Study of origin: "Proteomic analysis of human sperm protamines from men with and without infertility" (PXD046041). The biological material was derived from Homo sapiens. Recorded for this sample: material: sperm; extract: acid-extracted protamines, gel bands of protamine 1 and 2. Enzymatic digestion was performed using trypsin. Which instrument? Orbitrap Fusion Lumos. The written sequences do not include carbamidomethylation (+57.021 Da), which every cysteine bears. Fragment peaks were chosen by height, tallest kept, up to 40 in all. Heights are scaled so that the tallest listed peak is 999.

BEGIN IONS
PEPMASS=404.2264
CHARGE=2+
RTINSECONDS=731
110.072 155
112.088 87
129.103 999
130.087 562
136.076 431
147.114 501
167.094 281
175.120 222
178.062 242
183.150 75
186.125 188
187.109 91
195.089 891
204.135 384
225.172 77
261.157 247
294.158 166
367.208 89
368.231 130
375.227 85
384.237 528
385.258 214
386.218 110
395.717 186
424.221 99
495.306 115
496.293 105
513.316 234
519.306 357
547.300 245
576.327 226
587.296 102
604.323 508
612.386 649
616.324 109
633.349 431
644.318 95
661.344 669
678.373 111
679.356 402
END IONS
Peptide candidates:
- RLNYGGK | firm, 98%
Calculated monoisotopic mass: 806.4399 Da; From protein: Semenogelin-2 (SEMG2, Q02383); Residues: 477-483; Observed mass: 806.438 Da
Marked peaks: 112.088 immonium R-17 | 129.103 y(1)-18 | 130.087 y(1)-17 | 136.076 immonium Y | 147.114 y(1) | 186.125 y(2)-18 | 187.109 y(2)-17 | 204.135 y(2) | 261.157 y(3) | 367.208 b(3)-17 | 384.237 b(3) | 395.717 precursor-17^2 | 424.221 y(4) | 519.306 a(4) | 547.300 b(4) | 576.327 a(5) | 587.296 b(5)-17 | 604.323 b(5) | 633.349 a(6) | 644.318 b(6)-17 | 661.344 b(6)